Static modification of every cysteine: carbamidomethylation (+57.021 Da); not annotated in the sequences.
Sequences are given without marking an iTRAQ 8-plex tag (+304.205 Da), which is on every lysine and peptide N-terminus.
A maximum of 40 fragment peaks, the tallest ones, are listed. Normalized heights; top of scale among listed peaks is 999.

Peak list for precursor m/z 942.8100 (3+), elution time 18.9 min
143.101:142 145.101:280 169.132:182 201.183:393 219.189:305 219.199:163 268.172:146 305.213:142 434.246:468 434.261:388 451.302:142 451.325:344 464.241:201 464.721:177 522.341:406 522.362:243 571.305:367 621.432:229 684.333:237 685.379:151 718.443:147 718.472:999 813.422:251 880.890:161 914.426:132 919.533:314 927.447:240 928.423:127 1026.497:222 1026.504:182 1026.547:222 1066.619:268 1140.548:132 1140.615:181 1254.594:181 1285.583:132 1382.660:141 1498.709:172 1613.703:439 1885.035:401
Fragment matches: 305.213 = tag ion; 434.261 = b1; 451.325 = y1; 464.241 = b6 2+; 522.362 = y2; 571.305 = b2; 621.432 = y3; 718.472 = y4; 813.422 = b5; 880.890 = b13 2+; 927.447 = b6; 1026.547 = b7; 1066.619 = y7; 1140.548 = b8; 1254.594 = b9; 1498.709 = b11; 1613.703 = b12
Sequence: EHGGQNVNNEDDFFSNPVAK
Estimated confidence: near certain
Theoretical neutral mass: 2825.3830 Da; Cleavages seen: 14 of 19; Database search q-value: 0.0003; Neutral mass: 2825.408 Da; Order not fixed by the main ion series: G3-Q5, E10-D11, F14-N16

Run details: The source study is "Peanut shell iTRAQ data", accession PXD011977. The material is from Arachis hypogaea. Sample details: run type: fraction series; material: shell; extract: high-pH reversed-phase peptide fraction; itraq channels: mixed treatment conditions. Proteolysis was carried out with trypsin. Data were collected on TripleTOF 5600.